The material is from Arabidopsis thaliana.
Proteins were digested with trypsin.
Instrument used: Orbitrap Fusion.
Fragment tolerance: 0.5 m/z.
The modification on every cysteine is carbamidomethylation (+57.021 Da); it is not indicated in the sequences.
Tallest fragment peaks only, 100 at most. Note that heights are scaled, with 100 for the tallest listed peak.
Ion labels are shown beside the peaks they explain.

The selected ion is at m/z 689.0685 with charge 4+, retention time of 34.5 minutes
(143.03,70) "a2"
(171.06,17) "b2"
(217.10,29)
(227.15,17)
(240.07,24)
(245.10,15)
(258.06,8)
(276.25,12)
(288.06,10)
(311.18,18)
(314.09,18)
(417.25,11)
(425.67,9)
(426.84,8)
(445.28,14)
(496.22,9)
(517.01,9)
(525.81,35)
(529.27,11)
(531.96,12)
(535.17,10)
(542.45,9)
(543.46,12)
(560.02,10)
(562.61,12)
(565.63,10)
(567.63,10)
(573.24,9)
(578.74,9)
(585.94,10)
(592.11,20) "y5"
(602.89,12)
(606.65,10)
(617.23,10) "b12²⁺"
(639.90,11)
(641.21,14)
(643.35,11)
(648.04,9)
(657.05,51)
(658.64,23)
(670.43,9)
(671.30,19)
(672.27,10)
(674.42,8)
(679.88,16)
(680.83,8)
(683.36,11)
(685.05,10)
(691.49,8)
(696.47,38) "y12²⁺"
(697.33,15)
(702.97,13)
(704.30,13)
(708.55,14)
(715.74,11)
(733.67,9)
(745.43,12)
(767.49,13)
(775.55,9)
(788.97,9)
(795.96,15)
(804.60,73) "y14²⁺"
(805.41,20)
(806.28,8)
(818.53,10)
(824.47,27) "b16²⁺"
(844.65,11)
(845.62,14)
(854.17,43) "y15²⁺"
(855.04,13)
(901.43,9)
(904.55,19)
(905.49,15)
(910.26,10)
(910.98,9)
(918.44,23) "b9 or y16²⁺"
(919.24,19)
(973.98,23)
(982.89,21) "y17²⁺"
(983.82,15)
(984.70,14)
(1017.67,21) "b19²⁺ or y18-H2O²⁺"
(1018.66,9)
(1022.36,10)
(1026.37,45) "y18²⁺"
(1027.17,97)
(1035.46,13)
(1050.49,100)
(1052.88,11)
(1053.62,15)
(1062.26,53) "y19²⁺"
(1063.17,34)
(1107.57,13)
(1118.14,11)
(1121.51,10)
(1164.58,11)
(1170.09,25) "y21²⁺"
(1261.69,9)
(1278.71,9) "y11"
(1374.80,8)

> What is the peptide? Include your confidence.
#1 GIEDSEASEEVSEIGDKEEKTENTK (prob. 0.99)

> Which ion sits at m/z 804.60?
m/z: 804.60 | Ion: y14²⁺ | Description: the last 14 residues (SEIGDKEEKTENTK), charge 2+

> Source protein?
CRM domain-containing protein (AN1_LOCUS20767, A0A654FWU6), residues 118 to 142.

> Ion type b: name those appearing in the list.
b2, b12 and b16.

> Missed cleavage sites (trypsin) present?
It contains 2, located after K17 and K20.